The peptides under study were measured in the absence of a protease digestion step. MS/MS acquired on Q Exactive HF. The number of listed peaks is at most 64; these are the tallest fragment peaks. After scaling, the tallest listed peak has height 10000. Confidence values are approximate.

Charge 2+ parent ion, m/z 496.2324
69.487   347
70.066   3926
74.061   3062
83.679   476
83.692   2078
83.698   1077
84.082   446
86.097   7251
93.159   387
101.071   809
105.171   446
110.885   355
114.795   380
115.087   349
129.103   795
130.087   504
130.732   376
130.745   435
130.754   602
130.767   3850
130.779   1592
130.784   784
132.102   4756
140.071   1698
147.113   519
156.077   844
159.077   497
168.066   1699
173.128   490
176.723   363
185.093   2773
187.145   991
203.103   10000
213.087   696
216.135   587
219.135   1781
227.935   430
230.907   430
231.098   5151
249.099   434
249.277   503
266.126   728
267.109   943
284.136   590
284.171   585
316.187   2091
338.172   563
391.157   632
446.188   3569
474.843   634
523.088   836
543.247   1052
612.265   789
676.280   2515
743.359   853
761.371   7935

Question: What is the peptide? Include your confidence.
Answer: TESKDDPSL
Assignment confidence: confident, 99%
Could also be: none found

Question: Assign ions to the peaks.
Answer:
* 203.103 = a2
* 761.371 = y7
* 86.097 = immonium L/I
* 231.098 = b2
* 132.102 = y1
* 70.066 = immonium P
* 446.188 = int. SKDD
* 74.061 = a1
* 185.093 = int. PS
* 676.280 = b6
* 316.187 = y3
* 219.135 = y2
* 543.247 = b5-H2O
* 743.359 = y7-H2O
* 213.087 = b2-H2O
* 216.135 = int. SK
* 84.082 = immonium K-NH3